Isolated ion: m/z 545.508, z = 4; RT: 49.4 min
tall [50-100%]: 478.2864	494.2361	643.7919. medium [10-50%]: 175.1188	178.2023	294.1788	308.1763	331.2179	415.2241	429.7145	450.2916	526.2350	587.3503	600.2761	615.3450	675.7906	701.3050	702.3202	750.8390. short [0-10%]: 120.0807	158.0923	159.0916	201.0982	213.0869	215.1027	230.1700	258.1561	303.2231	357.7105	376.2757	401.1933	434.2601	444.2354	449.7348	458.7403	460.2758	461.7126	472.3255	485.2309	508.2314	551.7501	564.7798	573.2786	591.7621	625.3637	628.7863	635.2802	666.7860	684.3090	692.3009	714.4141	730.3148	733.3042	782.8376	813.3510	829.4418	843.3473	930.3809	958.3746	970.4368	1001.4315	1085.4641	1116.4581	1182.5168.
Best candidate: [TMT6plex]-TFHVDSPDEREEWM[Oxidation]R
Confidence: 99%
Modified residues: a TMT 6/10/11-plex tag on the N-terminus and oxidation on M14; Monoisotopic mass: 2178.0003 Da; Intensity explained: 82%; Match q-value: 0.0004; Protein's organism: Mus musculus; Precursor neutral mass: 2178.003 Da; Order taken from the database: P7-D8, R10-E12, W13-M14
Peaks accounted for:
- imm(F), 120.0807
- y1-NH3, 158.0923
- imm(W), 159.0916
- y1, 175.1188
- int(PD), 213.0869
- int(VD), 215.1027
- whole tag, 230.1700
- y2-CH4SO, 258.1561
- a1, 303.2231
- b3^2, 308.1763
- b1, 331.2179
- b4^2, 357.7105
- b5^2, 415.2241
- y6-CH4SO^2, 429.7145
- y3-CH4SO, 444.2354
- b6-H2O^2, 449.7348
- a2, 450.2916
- b6^2, 458.7403
- b2-H2O, 460.2758
- y6^2, 461.7126
- b2, 478.2864
- y7-CH4SO^2, 494.2361
- y3, 508.2314
- y7^2, 526.2350
- b8^2, 564.7798
- y4-CH4SO, 573.2786
- a3, 587.3503
- b3, 615.3450
- y10-CH4SO^2, 643.7919
- y10-H2O^2, 666.7860
- y10^2, 675.7906
- y11-CH4SO^2, 701.3050
- y5-CH4SO, 702.3202
- b4, 714.4141
- y11^2, 733.3042
- y12-CH4SO^2, 750.8390
- y12^2, 782.8376
- b5, 829.4418

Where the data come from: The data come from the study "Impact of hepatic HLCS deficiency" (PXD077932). Derived from Mus musculus. Peptides were produced with trypsin as the protease. Peptides were fragmented with HCD and the spectra were recorded on Orbitrap Fusion Lumos.